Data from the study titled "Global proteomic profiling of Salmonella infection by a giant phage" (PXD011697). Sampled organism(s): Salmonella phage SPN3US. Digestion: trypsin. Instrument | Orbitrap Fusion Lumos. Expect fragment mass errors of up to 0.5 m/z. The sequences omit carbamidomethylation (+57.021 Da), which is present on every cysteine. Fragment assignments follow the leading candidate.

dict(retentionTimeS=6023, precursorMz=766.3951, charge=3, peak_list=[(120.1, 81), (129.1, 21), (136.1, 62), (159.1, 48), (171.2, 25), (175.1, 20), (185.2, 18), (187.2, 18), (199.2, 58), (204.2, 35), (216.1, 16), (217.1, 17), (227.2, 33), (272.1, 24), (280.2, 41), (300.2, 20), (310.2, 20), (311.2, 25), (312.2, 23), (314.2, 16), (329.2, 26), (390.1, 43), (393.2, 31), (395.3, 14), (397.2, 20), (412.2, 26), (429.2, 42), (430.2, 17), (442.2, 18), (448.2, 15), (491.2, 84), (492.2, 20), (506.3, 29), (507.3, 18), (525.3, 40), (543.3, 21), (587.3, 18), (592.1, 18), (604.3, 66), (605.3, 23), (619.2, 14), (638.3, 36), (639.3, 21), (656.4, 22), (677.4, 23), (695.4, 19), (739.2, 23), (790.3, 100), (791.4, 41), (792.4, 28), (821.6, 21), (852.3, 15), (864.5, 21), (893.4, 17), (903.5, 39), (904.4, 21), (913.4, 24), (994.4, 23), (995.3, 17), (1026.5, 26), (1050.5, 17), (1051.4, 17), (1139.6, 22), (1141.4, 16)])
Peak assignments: immonium F 120.1 | immonium Y 136.1 | immonium W 159.1 | y_2 204.2 | b_3-H2O 311.2 | b_3 329.2 | y_4 390.1 | b_4 442.2 | y_5 491.2 | y_5 13C 492.2 | b_5-H2O 525.3 | b_5 543.3 | y_6-NH3 587.3 | y_6 604.3 | y_6 13C 605.3 | b_6-H2O 638.3 | b_6 656.4 | y_7 790.3 | y_7 13C 791.4 | y_14++ 821.6 | b_8-H2O 864.5 | y_8 903.5 | y_8 13C 904.4 | y_9 1050.5
Ranking:
1. LSQLTIPESDYFIWITGEGK [0.99]
Mods: none | Molecular formula: C107H161N23O33 | Monoisotopic mass: 2296.1627 Da | Mass error: +0.3 ppm | Bond coverage: 11 of 19 | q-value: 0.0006 | Observed mass: 2296.163 Da